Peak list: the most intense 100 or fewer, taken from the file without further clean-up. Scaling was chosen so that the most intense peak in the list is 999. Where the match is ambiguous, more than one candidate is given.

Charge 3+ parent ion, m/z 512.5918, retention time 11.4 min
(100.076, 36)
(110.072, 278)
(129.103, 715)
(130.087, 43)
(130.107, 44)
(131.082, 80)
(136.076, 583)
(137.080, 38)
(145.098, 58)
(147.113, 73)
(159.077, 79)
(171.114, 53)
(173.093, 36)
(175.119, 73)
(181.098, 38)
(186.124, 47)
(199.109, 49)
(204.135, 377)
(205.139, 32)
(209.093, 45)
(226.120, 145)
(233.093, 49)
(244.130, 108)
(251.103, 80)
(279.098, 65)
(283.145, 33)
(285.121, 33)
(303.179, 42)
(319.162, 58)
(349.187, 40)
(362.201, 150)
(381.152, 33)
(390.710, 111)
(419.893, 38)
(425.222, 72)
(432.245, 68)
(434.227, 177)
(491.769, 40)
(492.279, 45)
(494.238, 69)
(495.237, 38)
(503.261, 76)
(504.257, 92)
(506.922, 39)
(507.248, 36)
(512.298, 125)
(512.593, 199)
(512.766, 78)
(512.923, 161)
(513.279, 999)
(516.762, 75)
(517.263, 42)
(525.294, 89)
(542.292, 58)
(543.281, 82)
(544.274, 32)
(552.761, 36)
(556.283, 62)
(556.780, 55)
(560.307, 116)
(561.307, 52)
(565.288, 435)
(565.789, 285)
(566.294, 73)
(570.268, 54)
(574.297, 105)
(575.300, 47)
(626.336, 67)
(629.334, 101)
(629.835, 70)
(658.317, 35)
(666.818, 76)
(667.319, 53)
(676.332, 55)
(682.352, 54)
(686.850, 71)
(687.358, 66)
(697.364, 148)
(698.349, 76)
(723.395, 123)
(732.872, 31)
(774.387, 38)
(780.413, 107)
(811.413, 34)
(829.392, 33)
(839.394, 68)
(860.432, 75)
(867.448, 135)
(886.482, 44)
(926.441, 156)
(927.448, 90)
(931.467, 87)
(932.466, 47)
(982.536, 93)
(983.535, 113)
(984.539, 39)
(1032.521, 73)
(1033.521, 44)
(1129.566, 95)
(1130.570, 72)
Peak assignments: 147.11 -> y1 | 204.14 -> y2 | 319.16 -> y3 | 432.25 -> y4 | 560.31 -> y5 | 697.36 -> y6 | 349.19 -> y6(2+) | 860.43 -> y7 | 931.47 -> y8 | 1032.52 -> y9 | 516.76 -> y9(2+) | 1129.57 -> y10 | 565.29 -> y10(2+) | 629.33 -> y11(2+) | 419.89 -> y11(3+) | 686.85 -> y12(2+) | 279.10 -> b2 | 676.33 -> b6 | 839.39 -> b7 | 552.76 -> b9(2+) | 666.82 -> b11(2+) | 129.10 -> y1-18 | 130.09 -> y1-17 | 186.12 -> y2-18 | 542.29 -> y5-18 | 543.28 -> y5-17 | 556.28 -> y10-18(2+) | 658.32 -> b6-18 | 251.10 -> a2 | 512.59 -> precursor(3+) | 145.10 -> internal TA-28 | 171.11 -> internal PT-28 | 173.09 -> internal TA | 181.10 -> internal PT-18 | 199.11 -> internal PT | 244.13 -> internal DK | 494.24 -> internal HQLD | 570.27 -> internal PTAYH | 110.07 -> H immonium | 136.08 -> Y immonium | 130.11 -> y1-18+i | 137.08 -> Y immonium+i | 205.14 -> y2+i | 495.24 -> internal HQLD+i | 512.92 -> precursor(3+)+i | 517.26 -> y9(2+)+i | 556.78 -> y10-18(2+)+i | 561.31 -> y5+i | 565.79 -> y10(2+)+i | 566.29 -> y10(2+)+2i | 629.84 -> y11(2+)+i | 667.32 -> b11(2+)+i | 687.36 -> y12(2+)+i | 932.47 -> y8+i | 1033.52 -> y9+i | 1130.57 -> y10+i
Likeliest peptide: YDKPTAYHQLDGK (confidence 0.99)
Modifications: none
Formula: C69H102N18O22
Theoretical neutral mass: 1534.7416 Da
Precursor mass error: +7.8 ppm
Share of listed intensity explained: 59%
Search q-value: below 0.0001
Species: Methanococcus maripaludis
Measured neutral mass: 1534.754 Da

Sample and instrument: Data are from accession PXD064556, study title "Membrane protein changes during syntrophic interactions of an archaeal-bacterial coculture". Organisms in this study: Nitratidesulfovibrio vulgaris str. Hildenborough and Methanococcus maripaludis S2. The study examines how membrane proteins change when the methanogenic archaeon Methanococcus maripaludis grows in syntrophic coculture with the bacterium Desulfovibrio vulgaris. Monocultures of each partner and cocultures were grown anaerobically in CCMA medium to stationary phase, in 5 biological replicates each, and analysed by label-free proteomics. The sample: material: whole cells; medium: CCMA medium, anaerobic, 37 °C; time: stationary phase. Proteolytic enzyme: trypsin. The fragmentation method was HCD, and the measurements were made on Orbitrap Exploris 480.